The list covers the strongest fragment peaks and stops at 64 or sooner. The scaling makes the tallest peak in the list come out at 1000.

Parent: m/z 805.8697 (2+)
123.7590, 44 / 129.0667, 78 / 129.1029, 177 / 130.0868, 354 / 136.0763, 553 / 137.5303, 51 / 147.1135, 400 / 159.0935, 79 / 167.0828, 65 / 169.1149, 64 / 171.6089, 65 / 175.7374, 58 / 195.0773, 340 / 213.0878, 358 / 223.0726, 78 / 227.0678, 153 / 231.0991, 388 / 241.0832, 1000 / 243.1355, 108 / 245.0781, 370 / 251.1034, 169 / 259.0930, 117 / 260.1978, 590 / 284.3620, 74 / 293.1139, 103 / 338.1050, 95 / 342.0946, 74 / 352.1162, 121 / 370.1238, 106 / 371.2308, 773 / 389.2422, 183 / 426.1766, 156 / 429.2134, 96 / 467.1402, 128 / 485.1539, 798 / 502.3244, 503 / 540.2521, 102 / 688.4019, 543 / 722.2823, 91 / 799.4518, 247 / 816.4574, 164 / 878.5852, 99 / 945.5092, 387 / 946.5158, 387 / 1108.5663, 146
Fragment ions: 147.1135 -> y1 | 260.1978 -> y2 | 389.2422 -> y3 | 502.3244 -> y4 | 688.4019 -> y5 | 816.4574 -> y6 | 945.5092 -> y7 | 1108.5663 -> y8 | 259.0930 -> b2 | 129.1029 -> y1-H2O | 130.0868 -> y1-NH3 | 371.2308 -> y3-H2O | 241.0832 -> b2-H2O | 370.1238 -> b3-H2O | 485.1539 -> b4-H2O | 231.0991 -> a2 | 227.0678 -> internal-ED-H2O | 243.1355 -> internal-LE | 245.0781 -> internal-ED | 293.1139 -> internal-YE | 429.2134 -> internal-WLE | 136.0763 -> Y immonium | 159.0935 -> W immonium | 946.5158 -> y7 isotope
Proposed peptides:
  EEEDYEQWLEIK [0.99]
Error: +6.2 ppm
Explained intensity: 77%
Protein: SURP and G-patch domain-containing protein 1 (SUGP1, Q8IWZ8)
Residues: 168-179
Neutral mass: 1609.725 Da

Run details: This sample is of Homo sapiens origin. Ion dissociation was performed by HCD.